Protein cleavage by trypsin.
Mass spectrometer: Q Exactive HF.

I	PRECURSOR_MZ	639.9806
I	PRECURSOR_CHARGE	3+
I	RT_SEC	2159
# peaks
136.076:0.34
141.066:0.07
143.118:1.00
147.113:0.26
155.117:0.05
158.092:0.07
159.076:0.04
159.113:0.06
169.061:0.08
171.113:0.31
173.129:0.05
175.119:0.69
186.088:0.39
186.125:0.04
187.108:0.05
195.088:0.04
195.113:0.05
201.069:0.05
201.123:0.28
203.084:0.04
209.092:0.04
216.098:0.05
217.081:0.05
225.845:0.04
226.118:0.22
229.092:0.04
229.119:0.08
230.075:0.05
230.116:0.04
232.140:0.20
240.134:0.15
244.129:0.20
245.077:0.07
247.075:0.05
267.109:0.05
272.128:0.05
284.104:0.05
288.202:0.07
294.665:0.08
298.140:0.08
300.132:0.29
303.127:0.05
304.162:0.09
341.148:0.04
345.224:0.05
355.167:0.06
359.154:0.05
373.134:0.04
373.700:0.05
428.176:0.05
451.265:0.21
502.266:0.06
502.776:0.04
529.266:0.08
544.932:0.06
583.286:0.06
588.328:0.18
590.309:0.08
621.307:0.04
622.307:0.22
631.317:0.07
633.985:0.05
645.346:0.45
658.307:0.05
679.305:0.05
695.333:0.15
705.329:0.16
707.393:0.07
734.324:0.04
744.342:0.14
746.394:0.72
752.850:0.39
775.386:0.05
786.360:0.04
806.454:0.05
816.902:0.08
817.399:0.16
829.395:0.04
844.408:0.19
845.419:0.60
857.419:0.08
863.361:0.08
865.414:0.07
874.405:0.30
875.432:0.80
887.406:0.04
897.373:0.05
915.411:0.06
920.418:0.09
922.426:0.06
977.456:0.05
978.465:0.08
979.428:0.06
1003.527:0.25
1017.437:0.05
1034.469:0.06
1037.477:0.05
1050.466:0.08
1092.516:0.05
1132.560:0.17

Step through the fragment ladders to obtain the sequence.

Precursor: m/z 639.9806; charge: 3+; neutral mass: 1916.920 Da.

With water plus a proton (19.018) as the starting point, the y ladder from the C-terminus reads:
y1 175.119: +156.101 = R
y2 288.202: +113.083 = L/I
y3 451.265: +163.063 = Y
y4 588.328: +137.063 = H
y5 645.346: +57.018 = G
y6 746.394: +101.048 = T
y7 875.432: +129.038 = E
y8 1003.527: +128.095 = K
y9 1132.560: +129.033 = E
The last y ion falls 785.37 short of MH+, which corresponds to a gap that this step does not resolve

Stepping through the b ions from the N-terminus, beginning from a proton (1.007):
b2 171.113: +170.106 = possibly A + V, or G + L/I
b ion 529.266: +358.153 = a gap that this step does not resolve
b ion 658.307: +129.041 = E
b ion 786.360: +128.053 = Q
b ion 915.411: +129.051 = E

That gives (170.106 Da)(358.153 Da)EQEKETGHYLR; these steps do not settle the rest. I and L are not distinguished.

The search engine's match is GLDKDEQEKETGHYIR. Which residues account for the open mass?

The gap of 170.106 is GL, calculated 170.106.
The gap of 358.153 is DKD, calculated 358.149.
The whole peptide comes to 1916.923 Da, against 1916.920 measured.

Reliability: secure
Ion assignments: 175.12 -> y1; 288.20 -> y2; 451.27 -> y3; 588.33 -> y4; 294.67 -> y4(2+); 645.35 -> y5; 746.39 -> y6; 373.70 -> y6(2+); 875.43 -> y7; 1003.53 -> y8; 502.27 -> y8(2+); 1132.56 -> y9; 695.33 -> y11(2+); 752.85 -> y12(2+); 816.90 -> y13(2+); 544.93 -> y13(3+); 874.41 -> y14(2+); 171.11 -> b2; 529.27 -> b5; 658.31 -> b6; 786.36 -> b7; 915.41 -> b8; 158.09 -> y1-NH3; 857.42 -> y7-H2O; 622.31 -> y10-NH3(2+); 744.34 -> y12-NH3(2+); 865.41 -> y14-H2O(2+); 143.12 -> a2; 887.41 -> a8; 633.99 -> p-H2O(3+); 141.07 -> int TG-H2O; 159.08 -> int TG; 195.09 -> int GH; 201.12 -> int LD-CO; 217.08 -> int DE-CO; 229.12 -> int LD; 244.13 -> int DK; 245.08 -> int DE; 359.15 -> int DKD; 373.13 -> int DEQ; 136.08 -> imm(Y)